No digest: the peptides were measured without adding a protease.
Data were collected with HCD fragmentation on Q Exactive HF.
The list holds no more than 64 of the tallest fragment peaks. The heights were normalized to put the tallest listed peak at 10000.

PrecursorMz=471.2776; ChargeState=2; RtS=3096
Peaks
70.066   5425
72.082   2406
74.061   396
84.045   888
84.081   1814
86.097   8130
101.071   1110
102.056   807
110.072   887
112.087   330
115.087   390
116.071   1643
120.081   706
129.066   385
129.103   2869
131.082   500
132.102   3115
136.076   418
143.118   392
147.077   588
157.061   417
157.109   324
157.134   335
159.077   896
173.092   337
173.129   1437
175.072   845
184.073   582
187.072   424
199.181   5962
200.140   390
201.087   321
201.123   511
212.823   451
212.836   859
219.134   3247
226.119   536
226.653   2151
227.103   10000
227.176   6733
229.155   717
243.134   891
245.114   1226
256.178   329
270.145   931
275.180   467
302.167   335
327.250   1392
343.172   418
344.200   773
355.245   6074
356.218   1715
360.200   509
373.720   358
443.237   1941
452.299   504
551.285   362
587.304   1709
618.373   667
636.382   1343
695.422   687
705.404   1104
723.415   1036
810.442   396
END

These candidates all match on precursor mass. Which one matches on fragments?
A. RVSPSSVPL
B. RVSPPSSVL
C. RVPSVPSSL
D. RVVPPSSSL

Answer: D, RVVPPSSSL.

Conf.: 99%
Annotation: 70.07 (immonium P); 72.08 (immonium V); 86.10 (immonium L/I); 112.09 (immonium R-NH3); 132.10 (y1); 147.08 (SS-CO internal); 157.06 (SS-H2O internal); 175.07 (SS internal); 201.12 (y2-H2O); 219.13 (y2); 226.65 (b4^2); 256.18 (b2); 275.18 (b5^2); 327.25 (a3); 355.25 (b3); 452.30 (b4); 587.30 (y6); 618.37 (b6-H2O); 636.38 (b6); 695.42 (a7); 705.40 (b7-H2O); 723.42 (b7); 810.44 (b8)